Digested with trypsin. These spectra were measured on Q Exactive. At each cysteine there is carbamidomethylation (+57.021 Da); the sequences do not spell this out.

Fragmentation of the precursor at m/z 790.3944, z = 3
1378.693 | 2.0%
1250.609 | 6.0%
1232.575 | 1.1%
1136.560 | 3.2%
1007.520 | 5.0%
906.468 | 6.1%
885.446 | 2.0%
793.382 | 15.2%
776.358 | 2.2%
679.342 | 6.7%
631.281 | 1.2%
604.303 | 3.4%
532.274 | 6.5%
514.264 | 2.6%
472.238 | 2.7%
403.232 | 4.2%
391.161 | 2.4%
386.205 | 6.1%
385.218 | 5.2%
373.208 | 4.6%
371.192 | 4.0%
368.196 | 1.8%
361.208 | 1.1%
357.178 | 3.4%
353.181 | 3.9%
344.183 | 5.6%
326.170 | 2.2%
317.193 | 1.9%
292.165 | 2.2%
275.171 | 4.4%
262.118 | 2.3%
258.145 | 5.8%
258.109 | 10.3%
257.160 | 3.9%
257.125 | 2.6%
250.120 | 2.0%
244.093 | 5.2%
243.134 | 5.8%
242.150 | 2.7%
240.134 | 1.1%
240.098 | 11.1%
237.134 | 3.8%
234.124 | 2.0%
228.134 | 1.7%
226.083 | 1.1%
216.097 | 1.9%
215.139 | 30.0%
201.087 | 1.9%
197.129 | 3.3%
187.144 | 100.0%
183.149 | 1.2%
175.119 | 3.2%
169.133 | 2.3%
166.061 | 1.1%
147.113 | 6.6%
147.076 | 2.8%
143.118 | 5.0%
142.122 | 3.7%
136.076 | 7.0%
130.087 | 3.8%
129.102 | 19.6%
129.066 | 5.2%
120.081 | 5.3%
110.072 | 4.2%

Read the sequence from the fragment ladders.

A neutral mass of 2368.161 Da follows from the precursor at m/z 790.3944 with charge 3+.

y series, C-terminal end first, starting from the mass of water plus a proton (19.018):
y1 147.113: +128.095 = K
y2 275.171: +128.058 = Q
y3 403.232: +128.061 = Q
y4 532.274: +129.042 = E
y5 679.342: +147.068 = F
y6 793.382: +114.040 = N
y7 906.468: +113.086 = L/I
y8 1007.520: +101.052 = T
y9 1136.560: +129.040 = E
y10 1250.609: +114.049 = N
y11 1378.693: +128.084 = K
What remains between the final y ion and the whole peptide (MH+)? 990.48 = residues not identified by this step

We read the b series from the N-terminus, starting from a proton (1.007):
b2 215.139: +214.132 = possibly L/I + T
b3 344.183: +129.044 = E
b4 472.238: +128.055 = Q

b 472.238 plus y 1378.693 differs from the neutral mass plus two protons by 519.24 = residues not identified by this step

Together the steps give <gap 214.132>EQ<gap 519.24>KNETLNFEQQK, with each open stretch written as its mass. L stands for leucine or isoleucine, which have the same mass.

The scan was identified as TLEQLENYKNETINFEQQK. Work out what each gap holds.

214.132 Da is TL, whose residues add up to 214.132.
519.24 Da is LENY, whose residues add up to 519.233.
Total: 2368.155 Da calculated, 2368.161 Da from the precursor.

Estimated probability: 99%
Annotated peaks:
  120.081 imm(F)
  129.102 y1-H2O
  130.087 y1-NH3
  136.076 imm(Y)
  147.113 y1
  187.144 a2
  197.129 b2-H2O
  215.139 b2
  216.097 int(EN-CO)
  226.083 int(EN-H2O)
  228.134 int(IN)
  234.124 int(NF-CO)
  240.098 int(EQ-H2O)
  242.150 int(QL)
  243.134 int(LE)
  244.093 int(EN)
  257.125 int(QQ)
  257.160 y2-H2O
  258.109 int(EQ)
  258.145 y2-NH3
  262.118 int(NF)
  275.171 y2
  292.165 int(YK)
  326.170 b3-H2O
  344.183 b3
  353.181 int(LEQ-H2O)
  357.178 int(LEN)
  371.192 int(LEQ)
  385.218 y3-H2O
  386.205 y3-NH3
  391.161 int(NFE)
  403.232 y3
  472.238 b4
  514.264 y4-H2O
  532.274 y4
  679.342 y5
  776.358 y6-NH3
  793.382 y6
  906.468 y7
  1007.520 y8
  1136.560 y9
  1250.609 y10
  1378.693 y11